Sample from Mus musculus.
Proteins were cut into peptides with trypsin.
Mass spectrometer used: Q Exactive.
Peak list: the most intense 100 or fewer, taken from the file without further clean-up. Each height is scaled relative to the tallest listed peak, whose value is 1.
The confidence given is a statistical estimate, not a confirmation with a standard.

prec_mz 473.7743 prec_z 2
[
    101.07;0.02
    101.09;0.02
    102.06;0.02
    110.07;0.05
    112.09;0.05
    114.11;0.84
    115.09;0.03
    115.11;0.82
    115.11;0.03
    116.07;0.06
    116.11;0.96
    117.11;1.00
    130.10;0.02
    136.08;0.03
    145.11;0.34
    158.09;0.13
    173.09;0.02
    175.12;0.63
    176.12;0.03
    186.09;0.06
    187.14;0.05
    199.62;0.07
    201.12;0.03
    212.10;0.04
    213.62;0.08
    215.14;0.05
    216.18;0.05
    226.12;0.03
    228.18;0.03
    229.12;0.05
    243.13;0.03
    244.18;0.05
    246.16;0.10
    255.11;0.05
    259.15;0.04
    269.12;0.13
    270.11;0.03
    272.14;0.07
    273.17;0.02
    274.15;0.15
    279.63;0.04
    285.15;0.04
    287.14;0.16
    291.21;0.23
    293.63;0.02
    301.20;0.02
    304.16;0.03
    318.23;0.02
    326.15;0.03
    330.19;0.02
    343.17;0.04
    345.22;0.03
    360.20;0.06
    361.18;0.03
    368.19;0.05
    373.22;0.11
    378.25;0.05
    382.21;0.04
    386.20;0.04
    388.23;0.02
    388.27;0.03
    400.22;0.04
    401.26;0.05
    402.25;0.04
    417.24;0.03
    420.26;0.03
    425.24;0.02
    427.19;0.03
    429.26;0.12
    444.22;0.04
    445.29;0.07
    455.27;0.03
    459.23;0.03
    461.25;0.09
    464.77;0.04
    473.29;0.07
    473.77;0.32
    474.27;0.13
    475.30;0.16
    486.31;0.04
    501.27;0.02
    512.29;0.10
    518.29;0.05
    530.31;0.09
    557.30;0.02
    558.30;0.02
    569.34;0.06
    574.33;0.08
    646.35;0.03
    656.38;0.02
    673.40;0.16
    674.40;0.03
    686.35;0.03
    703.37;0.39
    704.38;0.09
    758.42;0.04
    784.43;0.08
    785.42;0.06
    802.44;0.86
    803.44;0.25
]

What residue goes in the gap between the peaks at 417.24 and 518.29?
Between the peaks lies a gap of 101.05, matching threonine (T), for which the residue mass is 101.05.

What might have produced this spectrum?
(itraq4)-VGQTIER
Match confidence: 0.99

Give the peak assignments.
117.11 (reporter) | 116.11 (reporter) | 114.11 (reporter) | 115.11 (reporter) | 175.12 (y1) | 703.37 (y6) | 145.11 (tag ion) | 473.77 (precursor++) | 287.14 (y2-NH3) | 158.09 (y1-NH3) | 474.27 (precursor++ isotope) | 429.26 (b3) | 512.29 (b4-H2O) | 704.38 (y6 isotope) | 530.31 (b4) | 112.09 (imm(R-NH3)) | 244.18 (b1) | 216.18 (a1) | 401.26 (a3) | 518.29 (y4) | 400.22 (y3-NH3) | 464.77 (precursor-H2O++) | 115.11 (reporter) | 304.16 (y2) | 176.12 (y1 isotope) | 646.35 (y5) | 417.24 (y3) | 686.35 (y6-NH3) | 301.20 (b2) | 501.27 (y4-NH3) | 102.06 (imm(E)) | 101.07 (imm(Q))

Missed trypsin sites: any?
No missed sites.

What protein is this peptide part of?
Heterogeneous nuclear ribonucleoprotein M (Hnrnpm, Q9D0E1), residues 503 to 509.

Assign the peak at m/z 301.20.
Peak at m/z 301.20, assigned b2: the first 2 residues (VG), charge 1+.

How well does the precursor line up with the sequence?
The theoretical m/z is 473.7755, which gives an error of -2.6 ppm.